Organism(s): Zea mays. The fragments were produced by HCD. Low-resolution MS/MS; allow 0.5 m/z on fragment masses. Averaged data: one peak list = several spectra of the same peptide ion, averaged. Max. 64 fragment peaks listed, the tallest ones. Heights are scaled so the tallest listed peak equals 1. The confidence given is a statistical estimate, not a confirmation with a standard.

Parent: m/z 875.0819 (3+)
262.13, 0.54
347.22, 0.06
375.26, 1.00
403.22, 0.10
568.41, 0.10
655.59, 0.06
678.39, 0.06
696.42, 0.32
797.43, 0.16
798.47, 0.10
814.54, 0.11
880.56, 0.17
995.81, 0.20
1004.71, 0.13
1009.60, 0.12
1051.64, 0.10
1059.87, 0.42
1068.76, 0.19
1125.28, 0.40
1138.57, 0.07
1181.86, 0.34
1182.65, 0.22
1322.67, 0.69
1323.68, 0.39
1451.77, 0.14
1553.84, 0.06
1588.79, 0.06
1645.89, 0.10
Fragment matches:
| m/z | ion |
|---|---|
| 696.42 | y6 |
| 880.56 | y8 +AI |
| 1009.60 | y9 +E |
| 1138.57 | y10 +E |
| 1322.67 | y12 +PS |
| 1451.77 | y13 +E |
| 1588.79 | y14 +H |
| 1645.89 | y15 +G |
| 1004.71 | y18++ +QYA |
| 1068.76 | y19++ +Q |
| 1125.28 | y20++ +I |
| 1181.86 | y21++ +L |
| 262.13 | b2 +NF |
| 375.26 | b3 +L |
| 678.39 | y6-H2O |
| 814.54 | y15-H2O++ |
| 995.81 | y18-H2O++ |
| 347.22 | a3 |
| 1323.68 | y12 13C |
Leading candidate: NFLIQQYAGHEPSEEAIEGAYEK
Assignment confidence: 99%
Lower-ranked matches: n/a
Modified residues: none; Elemental formula: C117H171N29O40; Calculated mass: 2622.2238 Da; Share of listed intensity explained: 80%; Backbone bonds with an ion: 12 of 22; Stretches of unproven order: N1-F2, Q6-A8, P12-S13, A16-I17, E18-K23